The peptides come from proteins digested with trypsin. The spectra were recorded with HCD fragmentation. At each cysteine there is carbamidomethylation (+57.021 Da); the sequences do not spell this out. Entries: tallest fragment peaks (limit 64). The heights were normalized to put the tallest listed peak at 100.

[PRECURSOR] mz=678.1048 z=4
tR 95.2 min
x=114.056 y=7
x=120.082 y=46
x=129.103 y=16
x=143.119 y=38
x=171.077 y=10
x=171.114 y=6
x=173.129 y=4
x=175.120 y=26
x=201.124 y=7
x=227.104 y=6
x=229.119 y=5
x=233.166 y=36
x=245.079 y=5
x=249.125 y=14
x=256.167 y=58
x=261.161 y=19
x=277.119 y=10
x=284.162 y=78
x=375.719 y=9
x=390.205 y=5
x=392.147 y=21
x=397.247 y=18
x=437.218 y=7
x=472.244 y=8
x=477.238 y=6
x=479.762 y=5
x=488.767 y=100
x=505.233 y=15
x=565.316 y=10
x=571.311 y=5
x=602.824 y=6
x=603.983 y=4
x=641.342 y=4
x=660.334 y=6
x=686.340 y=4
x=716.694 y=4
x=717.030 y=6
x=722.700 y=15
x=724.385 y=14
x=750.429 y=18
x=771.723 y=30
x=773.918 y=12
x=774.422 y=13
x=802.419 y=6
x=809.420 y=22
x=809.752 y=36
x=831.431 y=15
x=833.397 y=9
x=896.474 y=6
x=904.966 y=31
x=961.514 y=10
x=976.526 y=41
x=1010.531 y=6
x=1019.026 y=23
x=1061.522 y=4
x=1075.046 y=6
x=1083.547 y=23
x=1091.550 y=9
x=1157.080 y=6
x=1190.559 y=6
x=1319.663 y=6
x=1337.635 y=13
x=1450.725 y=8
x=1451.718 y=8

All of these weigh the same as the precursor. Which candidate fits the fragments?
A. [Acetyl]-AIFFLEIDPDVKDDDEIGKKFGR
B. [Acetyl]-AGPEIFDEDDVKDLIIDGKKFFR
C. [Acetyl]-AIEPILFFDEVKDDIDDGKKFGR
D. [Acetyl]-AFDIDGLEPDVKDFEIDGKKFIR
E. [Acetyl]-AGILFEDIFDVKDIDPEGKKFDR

Answer E: [Acetyl]-AGILFEDIFDVKDIDPEGKKFDR. Number of matched b and y ions: 2 for A, 4 for B, 2 for C, 2 for D and 27 for E.

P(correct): 99%
Identified fragments:
114.056  b1
120.082  immonium F
143.119  int. GI-CO
171.077  b2
171.114  int. GI
175.120  y1
201.124  int. DI-CO
227.104  int. PE
229.119  int. DI
233.166  int. LF-CO
245.079  int. ED
249.125  int. FE-CO
256.167  a3
261.161  int. LF
277.119  int. FE
284.162  b3
375.719  y6++
390.205  int. LFE
392.147  int. FED
397.247  b4
437.218  y3
472.244  int. KDID
479.762  y8-H2O++
488.767  y8++
505.233  int. LFED
565.316  y4
602.824  y10++
641.342  y16+++
660.334  y11++
722.700  y18+++
724.385  y12++
750.429  y6
771.723  y19+++
773.918  y13++
774.422  y13++ isotope
809.420  y20+++
809.752  y20+++ isotope
831.431  y14++
904.966  y15++
961.514  y16++
976.526  y8
1019.026  y17++
1083.547  y18++
1091.550  y9
1157.080  y19++
1319.663  y11